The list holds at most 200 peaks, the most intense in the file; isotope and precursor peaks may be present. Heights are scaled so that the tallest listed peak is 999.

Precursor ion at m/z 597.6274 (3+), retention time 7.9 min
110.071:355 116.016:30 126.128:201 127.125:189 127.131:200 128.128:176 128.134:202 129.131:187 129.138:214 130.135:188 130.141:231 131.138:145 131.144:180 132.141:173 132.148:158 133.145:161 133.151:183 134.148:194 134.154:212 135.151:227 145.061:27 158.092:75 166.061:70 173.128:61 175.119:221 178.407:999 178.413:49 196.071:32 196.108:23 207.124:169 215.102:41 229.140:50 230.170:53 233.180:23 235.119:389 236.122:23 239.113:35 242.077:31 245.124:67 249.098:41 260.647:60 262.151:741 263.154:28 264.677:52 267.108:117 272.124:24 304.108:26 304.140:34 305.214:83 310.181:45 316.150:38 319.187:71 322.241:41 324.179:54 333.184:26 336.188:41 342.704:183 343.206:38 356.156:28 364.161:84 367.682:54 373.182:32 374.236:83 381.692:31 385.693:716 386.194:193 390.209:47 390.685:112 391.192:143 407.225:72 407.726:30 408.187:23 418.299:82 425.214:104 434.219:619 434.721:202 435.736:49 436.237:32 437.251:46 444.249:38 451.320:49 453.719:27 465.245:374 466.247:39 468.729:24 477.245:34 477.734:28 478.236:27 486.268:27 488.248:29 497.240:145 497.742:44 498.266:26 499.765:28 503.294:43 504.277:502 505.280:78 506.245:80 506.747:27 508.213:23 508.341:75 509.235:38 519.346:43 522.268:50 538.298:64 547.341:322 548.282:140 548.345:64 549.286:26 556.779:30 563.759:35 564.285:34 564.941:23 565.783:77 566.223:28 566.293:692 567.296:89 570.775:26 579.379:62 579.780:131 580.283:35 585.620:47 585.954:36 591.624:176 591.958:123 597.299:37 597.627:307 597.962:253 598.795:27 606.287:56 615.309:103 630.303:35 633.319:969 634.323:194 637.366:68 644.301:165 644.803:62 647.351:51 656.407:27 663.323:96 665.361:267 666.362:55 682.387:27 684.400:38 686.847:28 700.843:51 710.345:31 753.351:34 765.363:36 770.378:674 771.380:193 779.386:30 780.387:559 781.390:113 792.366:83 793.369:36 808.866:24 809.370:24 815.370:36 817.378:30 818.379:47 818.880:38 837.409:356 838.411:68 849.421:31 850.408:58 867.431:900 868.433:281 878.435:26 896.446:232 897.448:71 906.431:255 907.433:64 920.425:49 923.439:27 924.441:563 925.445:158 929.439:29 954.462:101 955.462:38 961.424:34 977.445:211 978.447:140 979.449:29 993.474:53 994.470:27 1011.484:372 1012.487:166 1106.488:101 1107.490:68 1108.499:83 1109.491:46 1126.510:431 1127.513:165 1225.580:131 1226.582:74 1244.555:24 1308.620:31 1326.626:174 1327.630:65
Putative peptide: [+304.2071]-C[+57.0215]TVDGSPHELESR, high, 99%
Chemical formula: C67[13C]7H120N20[15N]2O27S; Theoretical neutral mass: 1789.8590 Da; Precursor error: +0.8 ppm; Share of listed intensity explained: 79%; Backbone bonds with an ion: 12 of 12; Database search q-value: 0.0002; From protein: Striatin-4 (STRN4, Q9NRL3); Species: Homo sapiens; Observed mass: 1789.860 Da; Order taken from the database: none
Fragment ions:
y1	175.12
y2	262.15
y3	391.19
y4	504.28
y5	633.32
y6	770.38
y6++	385.69
y7	867.43
y7++	434.22
y8	954.46
y8++	477.73
y9	1011.48
y9++	506.25
y10	1126.51
y10++	563.76
y11	1225.58
y12	1326.63
b1	465.25
b2	566.29
b3	665.36
b4	780.39
b5	837.41
b6	924.44
b8++	579.78
b9++	644.30
b10++	700.84
b11++	765.36
y1-NH3	158.09
y2-NH3	245.12
y3-H2O	373.18
y4-H2O	486.27
y5-H2O	615.31
y6-NH3	753.35
y7-H2O	849.42
y7-NH3	850.41
y7-H2O++	425.21
y8-H2O++	468.73
y9-H2O	993.47
y9-H2O++	497.24
y10-H2O	1108.50
y12-H2O	1308.62
b2-H2O	548.28
b3-H2O	647.35
b6-H2O	906.43
b8-H2O++	570.78
a1	437.25
a2	538.30
a3	637.37
a6	896.45
precursor-H2O+++	591.62
precursor+++	597.63
internal GS	145.06
internal PH-CO	207.12
internal VD	215.10
internal PH	235.12
internal HE-CO	239.11
internal HE-H2O	249.10
internal HE	267.11
internal VDG	272.12
internal TVD	316.15
internal PHE	364.16
internal PHEL	477.25
internal HELE	509.24
internal PHELE	606.29
Imm-H	110.07
tag ion	305.21
reporter ion	126.13
reporter ion	127.13
reporter ion	127.13
reporter ion	128.13
reporter ion	128.13
reporter ion	129.13
reporter ion	129.14
reporter ion	130.14
reporter ion	130.14
reporter ion	131.14
reporter ion	131.14
reporter ion	132.14
reporter ion	132.15
reporter ion	133.15
reporter ion	133.15
reporter ion	134.15
reporter ion	134.15
reporter ion	135.15
internal PH iso1	236.12
y2 iso1	263.15
y6++ iso1	386.19
y7++ iso1	434.72
b1 iso1	466.25
y8++ iso1	478.24
y9-H2O++ iso1	497.74
y4 iso1	505.28
y9++ iso1	506.75
b2-H2O iso1	549.29
b2 iso1	567.30
b8++ iso1	580.28
precursor-H2O+++ iso1	591.96
precursor+++ iso1	597.96
y5 iso1	634.32
b9++ iso1	644.80
b3 iso1	666.36
y6 iso1	771.38
b4 iso1	781.39
b5 iso1	838.41
y7 iso1	868.43
a6 iso1	897.45
b6-H2O iso1	907.43
b6 iso1	925.45
y8 iso1	955.46
y9-H2O iso1	994.47
y9 iso1	1012.49
y10 iso1	1127.51
y11 iso1	1226.58
y12 iso1	1327.63

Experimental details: Sampled organism(s): Homo sapiens. The proteins had been digested by trypsin. Run on Orbitrap Fusion Lumos, fragmented with HCD.